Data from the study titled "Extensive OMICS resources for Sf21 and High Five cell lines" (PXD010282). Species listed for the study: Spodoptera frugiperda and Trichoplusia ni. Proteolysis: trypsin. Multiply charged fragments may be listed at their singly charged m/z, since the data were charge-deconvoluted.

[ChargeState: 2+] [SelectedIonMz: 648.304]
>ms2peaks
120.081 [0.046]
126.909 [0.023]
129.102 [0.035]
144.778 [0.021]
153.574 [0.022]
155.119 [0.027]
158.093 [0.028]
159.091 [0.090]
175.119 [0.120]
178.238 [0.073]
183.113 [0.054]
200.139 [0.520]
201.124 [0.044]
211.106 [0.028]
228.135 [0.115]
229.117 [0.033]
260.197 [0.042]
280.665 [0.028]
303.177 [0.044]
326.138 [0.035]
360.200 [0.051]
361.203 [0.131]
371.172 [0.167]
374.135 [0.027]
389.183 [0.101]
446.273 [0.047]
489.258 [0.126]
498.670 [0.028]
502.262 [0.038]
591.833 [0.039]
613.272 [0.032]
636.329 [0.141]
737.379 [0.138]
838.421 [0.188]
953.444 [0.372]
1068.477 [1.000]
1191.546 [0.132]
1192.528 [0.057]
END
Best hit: NLDDTTFWGAR - 99%
Modifications: none
Explained intensity: 72%
Cleavages seen: 8 of 10
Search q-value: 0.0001
Protein: Retinol dehydrogenase 13-like (LOC113492849, A0A7E5VDJ6)
Position in protein: 225-235
Residues whose order the peaks leave open: N1-L2, G9-A10
Identified fragments: 120.081 -> immonium F, 158.093 -> y1-NH3, 159.091 -> immonium W, 175.119 -> y1, 200.139 -> a2, 201.124 -> internal-LD-CO, 211.106 -> b2-NH3, 228.135 -> b2, 229.117 -> internal-LD, 303.177 -> y3, 326.138 -> b3-NH3, 489.258 -> y4, 636.329 -> y5, 737.379 -> y6, 838.421 -> y7, 953.444 -> y8, 1068.477 -> y9